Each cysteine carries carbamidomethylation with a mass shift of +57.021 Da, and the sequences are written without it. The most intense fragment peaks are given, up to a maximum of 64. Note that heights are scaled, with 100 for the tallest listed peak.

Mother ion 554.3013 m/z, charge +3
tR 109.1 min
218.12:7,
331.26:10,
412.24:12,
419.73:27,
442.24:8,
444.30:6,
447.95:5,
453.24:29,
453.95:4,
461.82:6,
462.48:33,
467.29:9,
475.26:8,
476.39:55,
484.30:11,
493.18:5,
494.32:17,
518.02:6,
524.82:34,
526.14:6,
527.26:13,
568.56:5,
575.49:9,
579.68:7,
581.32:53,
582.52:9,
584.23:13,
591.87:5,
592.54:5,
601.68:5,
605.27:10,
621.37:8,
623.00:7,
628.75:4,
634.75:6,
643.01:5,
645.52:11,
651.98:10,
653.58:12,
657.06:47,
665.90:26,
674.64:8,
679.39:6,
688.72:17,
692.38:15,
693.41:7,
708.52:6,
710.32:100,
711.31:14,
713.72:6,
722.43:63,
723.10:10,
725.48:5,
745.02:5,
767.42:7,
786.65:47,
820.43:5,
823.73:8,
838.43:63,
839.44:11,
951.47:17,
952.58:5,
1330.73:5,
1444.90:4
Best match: DGIRIPDAIESYLKA
Confidence: 99%
Chemical formula: C74H121N19O24 | Precursor mass error: -0.7 ppm | Bond coverage: 11 of 14 | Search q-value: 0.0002 | Measured neutral mass: 1659.882 Da
Assignments:
| m/z | ion |
|---|---|
| 218.12 | y2 |
| 331.26 | y3 |
| 412.24 | y7 2+ |
| 419.73 | b8 2+ |
| 442.24 | b4 |
| 447.95 | y8 2+ |
| 467.29 | b9-H2O 2+ |
| 476.39 | b9 2+ |
| 494.32 | y4 |
| 524.82 | b14 3+ |
| 527.26 | a5 |
| 575.49 | b11-H2O 2+ |
| 581.32 | y5 |
| 582.52 | y5 13C |
| 584.23 | b11 2+ |
| 657.06 | b12-H2O 2+ |
| 665.90 | b12 2+ |
| 679.39 | y12-H2O 2+ |
| 688.72 | y12 2+ |
| 692.38 | y6-H2O |
| 710.32 | y6 |
| 711.31 | y6 13C |
| 722.43 | b13 2+ |
| 745.02 | y13 2+ |
| 767.42 | b7 |
| 786.65 | b14 2+ |
| 820.43 | b8-H2O |
| 838.43 | b8 |
| 839.44 | b8 13C |
| 951.47 | b9 |
| 952.58 | b9 13C |
| 1330.73 | b12 |

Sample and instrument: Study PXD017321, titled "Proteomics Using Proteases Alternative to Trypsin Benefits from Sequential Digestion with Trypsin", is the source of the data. organism=Schizosaccharomyces pombe OY26. Sample conditions: strain: oy26; material: whole cell lysate; extract: in-gel digest with AspN. Proteolytic enzyme: Asp-N. MS/MS on LTQ Orbitrap Elite, fragmentation by CID. Expect fragment mass errors of up to 0.5 m/z.